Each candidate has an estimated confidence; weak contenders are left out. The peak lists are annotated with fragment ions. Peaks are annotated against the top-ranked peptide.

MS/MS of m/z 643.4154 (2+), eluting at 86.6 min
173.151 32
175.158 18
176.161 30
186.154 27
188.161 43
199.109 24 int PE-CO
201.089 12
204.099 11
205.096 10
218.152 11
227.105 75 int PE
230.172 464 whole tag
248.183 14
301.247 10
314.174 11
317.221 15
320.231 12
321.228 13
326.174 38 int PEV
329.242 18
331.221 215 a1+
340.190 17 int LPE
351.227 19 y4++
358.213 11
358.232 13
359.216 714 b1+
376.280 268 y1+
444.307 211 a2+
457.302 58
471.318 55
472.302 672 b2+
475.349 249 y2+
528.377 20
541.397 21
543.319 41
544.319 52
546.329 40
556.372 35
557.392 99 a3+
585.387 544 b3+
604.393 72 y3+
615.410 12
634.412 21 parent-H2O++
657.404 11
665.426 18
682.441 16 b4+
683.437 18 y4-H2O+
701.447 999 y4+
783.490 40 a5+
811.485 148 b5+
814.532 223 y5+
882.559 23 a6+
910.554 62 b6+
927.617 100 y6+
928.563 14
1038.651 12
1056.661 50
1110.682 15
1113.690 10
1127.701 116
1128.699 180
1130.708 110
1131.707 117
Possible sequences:
1. [+229.1629]-EILPEVK[+229.1629] (99%)
PTMs: a TMT 6/10/11-plex tag on the N-terminus and a TMT 6/10/11-plex tag on K7 | Molecular formula: C54[13C]8H106N10[15N]2O16 | Bonds covered: 6 of 6 | Protein: Probable nitronate monooxygenase (Dhaf_3815, B8FRS1) | Protein positions: 156-162 | Measured neutral mass: 1284.816 Da | Residues the ladder does not order: none

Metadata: The biological material was derived from Desulfitobacterium hafniense DCB-2. Recorded for this sample: strain: DCB-2; material: cells; extract: OFF-Gel peptide fraction; fraction: 02. Proteins were digested with trypsin. Setup: Orbitrap Fusion Lumos, HCD.